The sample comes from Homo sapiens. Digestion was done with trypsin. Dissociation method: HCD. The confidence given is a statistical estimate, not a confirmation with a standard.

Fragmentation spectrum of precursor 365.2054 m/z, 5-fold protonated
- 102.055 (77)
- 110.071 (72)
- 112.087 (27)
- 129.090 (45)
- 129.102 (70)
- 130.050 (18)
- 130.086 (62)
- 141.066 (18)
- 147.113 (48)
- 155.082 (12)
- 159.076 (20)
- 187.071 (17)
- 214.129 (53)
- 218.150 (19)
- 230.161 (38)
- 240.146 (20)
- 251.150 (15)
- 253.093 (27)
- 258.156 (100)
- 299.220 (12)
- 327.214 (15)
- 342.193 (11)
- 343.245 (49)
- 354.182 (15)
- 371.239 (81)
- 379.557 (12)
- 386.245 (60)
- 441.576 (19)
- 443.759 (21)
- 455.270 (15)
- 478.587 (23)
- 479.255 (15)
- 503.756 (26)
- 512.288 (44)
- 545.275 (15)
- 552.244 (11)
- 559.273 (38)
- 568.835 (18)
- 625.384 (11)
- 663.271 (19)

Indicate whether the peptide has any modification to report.
No, none to report.

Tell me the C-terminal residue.
Residue: lysine (K).

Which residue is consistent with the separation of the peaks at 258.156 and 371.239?
The residue matching the gap of 113.083 is leucine or isoleucine (L/I), residue mass 113.084.

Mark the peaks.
{"y1": 147.113, "y2": 218.150, "y7++": 386.245, "y8++": 443.759, "y9++": 512.288, "y10++": 568.835, "y10+++": 379.557, "y12+++": 441.576, "b2": 258.156, "b3": 371.239, "y1-H2O": 129.102, "y1-NH3": 130.086, "b2-H2O": 240.146, "a2": 230.161, "a3": 343.245, "EG-CO internal": 159.076, "EG internal": 187.071, "RG internal": 214.129, "LH internal": 251.150, "HD internal": 253.093, "LRG internal": 327.214, "LRGQ internal": 455.270, "immonium E": 102.055, "immonium H": 110.071, "immonium R-NH3": 112.087}

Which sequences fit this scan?
RTLEGELHDLRGQVAK [0.99]

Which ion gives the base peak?
The peak at m/z 258.156 is assigned to b2, which represents the first 2 residues (RT), charge 1+.